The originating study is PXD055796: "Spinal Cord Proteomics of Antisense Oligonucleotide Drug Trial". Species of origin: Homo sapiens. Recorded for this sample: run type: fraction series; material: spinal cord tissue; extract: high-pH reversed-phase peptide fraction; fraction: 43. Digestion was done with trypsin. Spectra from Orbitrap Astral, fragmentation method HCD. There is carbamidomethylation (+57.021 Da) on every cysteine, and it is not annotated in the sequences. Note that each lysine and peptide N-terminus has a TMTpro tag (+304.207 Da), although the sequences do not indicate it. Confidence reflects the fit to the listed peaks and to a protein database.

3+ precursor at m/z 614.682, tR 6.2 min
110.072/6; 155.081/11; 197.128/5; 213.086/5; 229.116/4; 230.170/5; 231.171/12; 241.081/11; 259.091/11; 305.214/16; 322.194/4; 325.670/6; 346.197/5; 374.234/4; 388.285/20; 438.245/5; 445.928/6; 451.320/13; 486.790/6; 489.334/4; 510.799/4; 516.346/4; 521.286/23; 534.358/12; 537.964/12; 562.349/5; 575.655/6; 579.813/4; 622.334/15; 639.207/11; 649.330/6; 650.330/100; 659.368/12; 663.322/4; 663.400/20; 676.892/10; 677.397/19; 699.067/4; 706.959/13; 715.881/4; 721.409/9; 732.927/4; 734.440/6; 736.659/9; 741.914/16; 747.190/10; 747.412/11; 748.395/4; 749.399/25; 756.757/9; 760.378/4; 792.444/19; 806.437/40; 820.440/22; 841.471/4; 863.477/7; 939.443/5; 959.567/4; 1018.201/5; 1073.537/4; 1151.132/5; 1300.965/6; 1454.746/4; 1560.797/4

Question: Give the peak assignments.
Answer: 231.171 (y2), 521.286 (b2), 650.330 (b3), 749.399 (b4), 820.440 (b5), 677.397 (b7(2+)), 741.914 (b8(2+)), 806.437 (b9(2+)), 622.334 (a3), 721.409 (a4), 792.444 (a5), 229.116 (internal EV), 241.081 (internal EE-18), 259.091 (internal EE), 516.346 (internal TK-18), 534.358 (internal TK), 562.349 (internal KE), 663.400 (internal TKE), 734.440 (internal ATKE), 305.214 (cleaved tag)

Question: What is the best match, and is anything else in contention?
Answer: SEEVATKEELV - 0.99

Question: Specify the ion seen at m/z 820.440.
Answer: Ion b5 is the peak at m/z 820.440: the first 5 residues (SEEVA), charge 1+.

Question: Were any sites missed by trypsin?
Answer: The missed-cleavage count is 1, with no cut after K7.